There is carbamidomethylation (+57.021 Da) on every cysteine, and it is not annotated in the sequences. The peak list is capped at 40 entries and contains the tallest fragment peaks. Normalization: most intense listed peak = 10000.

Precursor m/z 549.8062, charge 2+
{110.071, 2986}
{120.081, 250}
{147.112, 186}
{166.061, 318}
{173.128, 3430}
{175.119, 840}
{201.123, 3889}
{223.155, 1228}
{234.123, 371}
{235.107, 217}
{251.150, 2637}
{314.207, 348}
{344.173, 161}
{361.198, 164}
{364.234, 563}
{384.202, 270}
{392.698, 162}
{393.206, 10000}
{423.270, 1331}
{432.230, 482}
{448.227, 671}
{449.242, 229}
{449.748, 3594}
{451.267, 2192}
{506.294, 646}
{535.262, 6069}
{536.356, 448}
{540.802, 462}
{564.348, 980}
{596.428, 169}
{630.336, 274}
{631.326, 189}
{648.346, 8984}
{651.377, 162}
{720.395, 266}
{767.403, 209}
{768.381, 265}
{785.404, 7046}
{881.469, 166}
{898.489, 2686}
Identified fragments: 110.071 (imm. H) | 173.128 (a2) | 175.119 (y1) | 201.123 (b2) | 223.155 (int(LH-CO)) | 251.150 (int(LH)) | 314.207 (b3) | 344.173 (y2-NH3) | 361.198 (y2) | 364.234 (int(LLH)) | 384.202 (y6-H2O^2+) | 393.206 (y6^2+) | 423.270 (a4) | 448.227 (y3) | 449.748 (y7^2+) | 451.267 (b4) | 506.294 (y8^2+) | 535.262 (y4) | 536.356 (a5) | 540.802 (precursor-H2O^2+) | 564.348 (b5) | 630.336 (y5-H2O) | 648.346 (y5) | 651.377 (b6) | 768.381 (y6-NH3) | 785.404 (y6) | 881.469 (y7-NH3) | 898.489 (y7)
Match: SLLHLSSWR
Probability: 99%
Modified residues: none
Precursor mass error: -0.3 ppm
Share of listed intensity explained: 95%
Bonds covered: 8 of 8
Neutral mass: 1097.598 Da
Order taken from the database: none

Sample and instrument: Conditions of this sample: run type: standard. Spectra were acquired by HCD fragmentation. The sample consists of synthetic peptides.